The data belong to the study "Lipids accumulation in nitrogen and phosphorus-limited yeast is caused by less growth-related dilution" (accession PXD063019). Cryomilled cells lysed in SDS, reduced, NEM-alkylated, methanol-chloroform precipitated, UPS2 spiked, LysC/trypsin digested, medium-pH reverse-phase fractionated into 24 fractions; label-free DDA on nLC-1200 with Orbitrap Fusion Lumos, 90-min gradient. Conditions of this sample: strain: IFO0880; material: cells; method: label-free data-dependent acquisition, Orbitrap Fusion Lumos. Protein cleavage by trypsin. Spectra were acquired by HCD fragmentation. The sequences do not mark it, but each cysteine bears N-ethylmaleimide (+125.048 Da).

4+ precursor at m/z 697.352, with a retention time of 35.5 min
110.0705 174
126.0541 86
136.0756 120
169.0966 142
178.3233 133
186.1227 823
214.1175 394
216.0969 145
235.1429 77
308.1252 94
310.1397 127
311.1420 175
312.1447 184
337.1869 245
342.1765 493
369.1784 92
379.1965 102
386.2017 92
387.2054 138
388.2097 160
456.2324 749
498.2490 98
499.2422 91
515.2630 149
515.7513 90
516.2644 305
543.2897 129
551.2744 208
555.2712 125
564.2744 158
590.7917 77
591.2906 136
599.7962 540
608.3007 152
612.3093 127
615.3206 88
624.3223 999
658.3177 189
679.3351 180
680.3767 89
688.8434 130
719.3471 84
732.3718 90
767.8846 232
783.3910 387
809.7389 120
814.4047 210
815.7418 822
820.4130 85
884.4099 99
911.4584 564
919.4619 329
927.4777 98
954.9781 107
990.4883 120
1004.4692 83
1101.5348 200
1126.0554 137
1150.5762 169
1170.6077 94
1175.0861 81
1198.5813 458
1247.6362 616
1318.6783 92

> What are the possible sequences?
NVQPPPSSAAPTPSHAPPAAPGVN(deam)GHTTK
Conf.: very strong

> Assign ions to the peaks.
543.29	y(5)
658.32	y(6)
379.20	y(7)^2
814.40	y(8)
911.46	y(9)
456.23	y(9)^2
1150.58	y(12)
1247.64	y(13)
624.32	y(13)^2
1318.68	y(14)
820.41	y(17)^2
919.46	y(19)^2
954.98	y(20)^2
990.49	y(21)^2
1126.06	y(24)^2
783.39	y(25)^3
815.74	y(26)^3
214.12	b(2)
342.18	b(3)
615.32	b(6)-18
186.12	a(2)
169.10	internal AP
337.19	internal APPA
369.18	internal PPSS
591.29	internal PTPSHA
110.07	imm H

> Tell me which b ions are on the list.
b2 and b3.

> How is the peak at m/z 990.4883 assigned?
At m/z 990.4883 the ion is y(21)^2, which denotes the last 21 residues (AAPTPSHAPPAAPGVNGHTTK), charge 2+.